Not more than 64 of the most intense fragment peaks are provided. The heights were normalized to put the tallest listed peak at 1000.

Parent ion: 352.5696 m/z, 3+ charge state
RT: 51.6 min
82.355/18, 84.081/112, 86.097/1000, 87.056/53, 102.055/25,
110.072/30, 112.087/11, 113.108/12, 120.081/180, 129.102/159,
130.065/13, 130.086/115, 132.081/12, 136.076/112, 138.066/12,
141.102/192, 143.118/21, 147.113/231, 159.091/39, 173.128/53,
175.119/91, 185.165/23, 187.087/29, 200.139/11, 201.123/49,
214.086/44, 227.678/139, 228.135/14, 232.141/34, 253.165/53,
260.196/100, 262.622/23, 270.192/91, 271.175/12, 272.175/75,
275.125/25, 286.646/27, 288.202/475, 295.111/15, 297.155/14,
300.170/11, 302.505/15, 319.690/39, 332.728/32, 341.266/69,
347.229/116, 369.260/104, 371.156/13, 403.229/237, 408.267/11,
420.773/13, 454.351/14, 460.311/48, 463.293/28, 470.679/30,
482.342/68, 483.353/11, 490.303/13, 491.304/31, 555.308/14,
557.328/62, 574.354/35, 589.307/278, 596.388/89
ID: LRVINLSLK (confident)
Modified residues: none; Formula: C48H90N14O12; Calculated mass: 1054.6863 Da; Error: +0.7 ppm; Cleavages seen: 7 of 8; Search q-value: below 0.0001; From protein: Protein transport protein Sec24C (100116665, A0A7M7H476); Location: 929-937; Neutral mass: 1054.687 Da
Peak identities:
- 147.113: y1
- 260.196: y2
- 347.229: y3
- 460.311: y4
- 574.354: y5
- 270.192: b2
- 369.260: b3
- 482.342: b4
- 596.388: b5
- 129.102: y1-H2O
- 130.086: y1-NH3
- 557.328: y5-NH3
- 463.293: y8-NH3²⁺
- 253.165: b2-NH3
- 341.266: a3
- 454.351: a4
- 173.128: int. LS-CO
- 200.139: int. IN-CO
- 201.123: int. LS
- 228.135: int. IN
- 84.081: imm(K-NH3)
- 86.097: imm(L/I)
- 87.056: imm(N)
- 112.087: imm(R-NH3)

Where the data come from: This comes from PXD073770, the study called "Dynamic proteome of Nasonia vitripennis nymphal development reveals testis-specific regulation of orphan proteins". Species: Nasonia vitripennis. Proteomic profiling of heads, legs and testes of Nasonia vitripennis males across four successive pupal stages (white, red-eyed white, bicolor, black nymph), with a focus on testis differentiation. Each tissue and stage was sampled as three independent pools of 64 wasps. Protease: trypsin. Acquisition was done on Q Exactive HF.